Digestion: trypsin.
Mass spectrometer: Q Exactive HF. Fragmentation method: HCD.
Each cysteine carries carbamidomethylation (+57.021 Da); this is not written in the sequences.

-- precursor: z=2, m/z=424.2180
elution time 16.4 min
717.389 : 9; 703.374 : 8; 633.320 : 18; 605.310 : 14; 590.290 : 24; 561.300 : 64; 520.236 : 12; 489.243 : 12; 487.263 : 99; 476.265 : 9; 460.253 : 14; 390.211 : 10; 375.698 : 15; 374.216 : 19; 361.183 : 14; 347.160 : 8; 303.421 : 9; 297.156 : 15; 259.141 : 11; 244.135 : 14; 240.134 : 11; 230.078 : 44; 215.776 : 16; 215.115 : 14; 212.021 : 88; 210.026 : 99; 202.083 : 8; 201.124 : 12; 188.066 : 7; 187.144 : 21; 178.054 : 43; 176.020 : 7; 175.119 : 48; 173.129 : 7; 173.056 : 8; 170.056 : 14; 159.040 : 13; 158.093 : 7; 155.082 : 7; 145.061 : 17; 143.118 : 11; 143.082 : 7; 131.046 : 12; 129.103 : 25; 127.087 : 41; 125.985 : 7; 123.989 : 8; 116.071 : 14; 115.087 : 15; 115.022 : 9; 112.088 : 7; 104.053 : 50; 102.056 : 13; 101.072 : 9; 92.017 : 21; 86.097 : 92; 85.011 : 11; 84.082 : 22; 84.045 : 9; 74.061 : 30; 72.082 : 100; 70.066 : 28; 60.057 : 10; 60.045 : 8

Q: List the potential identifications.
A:
* (carb)-SGVTVADR - probable

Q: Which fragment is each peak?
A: 72.082 [immonium V]; 561.300 [y5]; 175.119 [y1]; 74.061 [immonium T]; 361.183 [y3]; 460.253 [y4]; 170.056 [b2-18]; 131.046 [b1]; 259.141 [a3]; 717.389 [y7]; 60.045 [immonium S]; 112.088 [immonium R-17]; 158.093 [y1-17]; 188.066 [b2]